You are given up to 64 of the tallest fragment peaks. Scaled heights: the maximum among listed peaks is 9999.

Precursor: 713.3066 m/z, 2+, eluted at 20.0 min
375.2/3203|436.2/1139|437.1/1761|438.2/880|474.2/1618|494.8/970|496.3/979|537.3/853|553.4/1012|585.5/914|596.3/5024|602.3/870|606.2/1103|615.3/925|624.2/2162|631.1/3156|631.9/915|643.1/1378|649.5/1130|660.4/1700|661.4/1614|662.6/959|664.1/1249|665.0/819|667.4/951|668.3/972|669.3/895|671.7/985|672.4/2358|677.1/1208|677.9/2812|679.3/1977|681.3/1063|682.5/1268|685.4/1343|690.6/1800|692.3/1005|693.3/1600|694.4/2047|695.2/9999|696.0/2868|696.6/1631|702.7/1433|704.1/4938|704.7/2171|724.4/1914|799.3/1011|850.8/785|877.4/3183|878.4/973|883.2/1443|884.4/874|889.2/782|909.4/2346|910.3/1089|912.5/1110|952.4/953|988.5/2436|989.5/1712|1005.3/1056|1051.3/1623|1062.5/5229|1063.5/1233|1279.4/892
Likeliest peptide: AYEGQC[Carbamidomethyl]DQVGGNK (confidence 99%)
Elemental formula: C57H88N18O23S; Theoretical neutral mass: 1424.5990 Da; Backbone bonds with an ion: 8 of 12; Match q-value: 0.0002; Order not fixed by the main ion series: G4-Q5, C6-D7, G10-N12
Annotated peaks:
375.2/3203 <y4>|436.2/1139 <none>|437.1/1761 <none>|438.2/880 <none>|474.2/1618 <y5>|494.8/970 <none>|496.3/979 <none>|537.3/853 <none>|553.4/1012 <none>|585.5/914 <none>|596.3/5024 <y11^2>|602.3/870 <y6>|606.2/1103 <none>|615.3/925 <none>|624.2/2162 <none>|631.1/3156 <none>|631.9/915 <none>|643.1/1378 <none>|649.5/1130 <none>|660.4/1700 <none>|661.4/1614 <none>|662.6/959 <none>|664.1/1249 <none>|665.0/819 <none>|667.4/951 <none>|668.3/972 <none>|669.3/895 <none>|671.7/985 <none>|672.4/2358 <none>|677.1/1208 <none>|677.9/2812 <y12^2>|679.3/1977 <none>|681.3/1063 <a6>|682.5/1268 <none>|685.4/1343 <none>|690.6/1800 <none>|692.3/1005 <b6-17>|693.3/1600 <none>|694.4/2047 <none>|695.2/9999 <none>|696.0/2868 <none>|696.6/1631 <none>|702.7/1433 <none>|704.1/4938 <precursor-18^2>|704.7/2171 <none>|724.4/1914 <none>|799.3/1011 <none>|850.8/785 <none>|877.4/3183 <y8>|878.4/973 <y8 13C>|883.2/1443 <none>|884.4/874 <none>|889.2/782 <none>|909.4/2346 <none>|910.3/1089 <none>|912.5/1110 <none>|952.4/953 <b8>|988.5/2436 <none>|989.5/1712 <none>|1005.3/1056 <none>|1051.3/1623 <none>|1062.5/5229 <y10>|1063.5/1233 <y10 13C>|1279.4/892 <b12>

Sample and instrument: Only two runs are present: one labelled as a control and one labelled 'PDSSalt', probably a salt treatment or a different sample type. Proteins were cut into peptides with trypsin. Dissociation method: CID. Fragment masses are of low resolution, good to about 0.5 m/z.